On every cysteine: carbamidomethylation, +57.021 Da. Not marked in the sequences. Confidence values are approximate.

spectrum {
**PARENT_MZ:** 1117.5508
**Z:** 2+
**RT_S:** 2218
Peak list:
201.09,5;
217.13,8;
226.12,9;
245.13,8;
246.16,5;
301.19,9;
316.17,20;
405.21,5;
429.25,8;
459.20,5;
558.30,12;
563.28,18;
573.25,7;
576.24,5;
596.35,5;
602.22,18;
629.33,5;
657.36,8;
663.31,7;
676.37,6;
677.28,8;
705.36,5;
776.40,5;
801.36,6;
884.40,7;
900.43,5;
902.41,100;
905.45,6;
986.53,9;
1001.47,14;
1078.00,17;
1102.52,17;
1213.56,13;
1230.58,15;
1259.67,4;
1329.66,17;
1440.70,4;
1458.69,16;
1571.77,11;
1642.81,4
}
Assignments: 301.19 y3 | 576.24 y5 | 677.28 y6 | 902.41 y8 | 1001.47 y9 | 1102.52 y10 | 1230.58 y11 | 1329.66 y12 | 1458.69 y13 | 1571.77 y14 | 1642.81 y15 | 201.09 b2 | 663.31 b6 | 776.40 b7 | 905.45 b8 | 884.40 y8-H2O | 1213.56 y11-NH3 | 1440.70 y13-H2O | 217.13 int. FP-CO | 226.12 int. PQ | 245.13 int. FP | 316.17 int. PFA | 429.25 int. PFAL | 558.30 int. PFALE | 602.22 int. PQTCD | 657.36 int. PFALEV
Candidates, best first:
#1 AEFPFALEVQTVPQTCDGPK	99%
Calculated monoisotopic mass: 2233.0725 Da; Mass error: +6.5 ppm; Share of listed intensity explained: 78%; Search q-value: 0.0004; Observed mass: 2233.087 Da
Probable co-eluting peptide: QYLPQLTMTTAPNVLPGDFK [z=2] - 405.21 b3 | 563.28 y5 | 676.37 y6 | 986.53 y9 | 1259.67 y12

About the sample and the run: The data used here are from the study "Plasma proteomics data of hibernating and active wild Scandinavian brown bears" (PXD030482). The sample was prepared from Ursus arctos arctos. Enzymatic digestion was performed using trypsin. The spectra come from Q Exactive HF, and fragmentation was by HCD.